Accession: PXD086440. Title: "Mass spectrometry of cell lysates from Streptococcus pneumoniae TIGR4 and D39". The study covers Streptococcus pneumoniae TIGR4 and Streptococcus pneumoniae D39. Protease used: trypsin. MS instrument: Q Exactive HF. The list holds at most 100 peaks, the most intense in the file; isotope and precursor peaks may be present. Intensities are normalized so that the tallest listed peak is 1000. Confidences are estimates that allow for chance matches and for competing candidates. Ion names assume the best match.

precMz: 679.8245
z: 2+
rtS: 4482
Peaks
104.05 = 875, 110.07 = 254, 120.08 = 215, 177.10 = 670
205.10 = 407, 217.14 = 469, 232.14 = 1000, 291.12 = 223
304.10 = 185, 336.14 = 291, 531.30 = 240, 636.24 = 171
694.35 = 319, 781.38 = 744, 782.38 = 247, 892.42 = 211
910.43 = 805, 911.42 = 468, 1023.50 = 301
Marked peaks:
  232.14 y2 +GR
  694.35 y6
  781.38 y7 +S
  910.43 y8 +E
  1023.50 y9 +I
  205.10 b2 +GF
  336.14 b3 +M
  892.42 y8-H2O
  177.10 a2
  104.05 M immonium
  120.08 F immonium
Sequence: GFMIESYLADGR, probability 0.99
PTMs: none
Elemental formula: C60H91N15O19S
Mass error: +0.6 ppm
Matched intensity: 72%
Bond coverage: 6 of 11
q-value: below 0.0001
From protein: Phospho-2-dehydro-3-deoxyheptonate aldolase (SPD_1510, A0A0H2ZNQ6)
Residues: 298-309
Protein's organism: Streptococcus pneumoniae
Measured neutral mass: 1357.634 Da
Order not shown by the fragments: G1-F2, Y7-D10, G11-R12